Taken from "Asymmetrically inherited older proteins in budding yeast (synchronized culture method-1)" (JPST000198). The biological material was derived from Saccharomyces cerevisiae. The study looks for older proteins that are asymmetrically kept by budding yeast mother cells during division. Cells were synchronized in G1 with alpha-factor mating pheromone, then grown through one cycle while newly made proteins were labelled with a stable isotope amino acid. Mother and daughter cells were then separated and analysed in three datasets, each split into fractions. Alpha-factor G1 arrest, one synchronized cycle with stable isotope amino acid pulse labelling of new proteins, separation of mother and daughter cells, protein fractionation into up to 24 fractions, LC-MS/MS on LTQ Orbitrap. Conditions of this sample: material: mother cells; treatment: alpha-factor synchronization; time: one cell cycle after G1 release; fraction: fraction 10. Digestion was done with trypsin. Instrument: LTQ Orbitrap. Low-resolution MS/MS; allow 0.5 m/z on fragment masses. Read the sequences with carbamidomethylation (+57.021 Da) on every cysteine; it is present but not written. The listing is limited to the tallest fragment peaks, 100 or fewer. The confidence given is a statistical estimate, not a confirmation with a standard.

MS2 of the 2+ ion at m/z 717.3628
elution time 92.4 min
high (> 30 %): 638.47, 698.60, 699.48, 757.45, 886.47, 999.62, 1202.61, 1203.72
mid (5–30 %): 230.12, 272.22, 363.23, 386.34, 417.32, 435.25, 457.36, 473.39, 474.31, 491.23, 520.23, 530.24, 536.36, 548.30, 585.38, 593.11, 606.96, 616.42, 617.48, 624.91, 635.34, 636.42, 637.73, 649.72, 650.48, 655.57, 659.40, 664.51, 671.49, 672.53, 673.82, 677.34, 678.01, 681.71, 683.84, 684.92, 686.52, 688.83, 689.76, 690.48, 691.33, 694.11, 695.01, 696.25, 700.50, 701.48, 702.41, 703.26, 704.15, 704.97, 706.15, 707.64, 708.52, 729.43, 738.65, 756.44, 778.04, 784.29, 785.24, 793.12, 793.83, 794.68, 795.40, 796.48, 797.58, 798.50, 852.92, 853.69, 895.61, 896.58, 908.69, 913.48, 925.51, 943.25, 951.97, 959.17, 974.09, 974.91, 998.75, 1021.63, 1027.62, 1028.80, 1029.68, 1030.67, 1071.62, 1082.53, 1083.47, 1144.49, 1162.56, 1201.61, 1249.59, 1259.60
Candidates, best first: {"SPSYIELFQGMR(+6)": "secure"}
Formula: C58[13C]6H98N16O19S | Monoisotopic mass: 1432.7116 Da | Explained intensity: 22% | From protein: Bud site selection protein 3 (BUD3, P25558) | Stretches of unproven order: S1-P2, L7-R12
Assigned peaks: 272.22 [b3]; 417.32 [b4-H2O]; 435.25 [b4]; 520.23 [a5]; 530.24 [b5-H2O]; 548.30 [b5]; 659.40 [b6-H2O]; 677.34 [b6]; 757.45 [y6]; 886.47 [y7]; 999.62 [y8]; 1162.56 [y9]; 1249.59 [y10]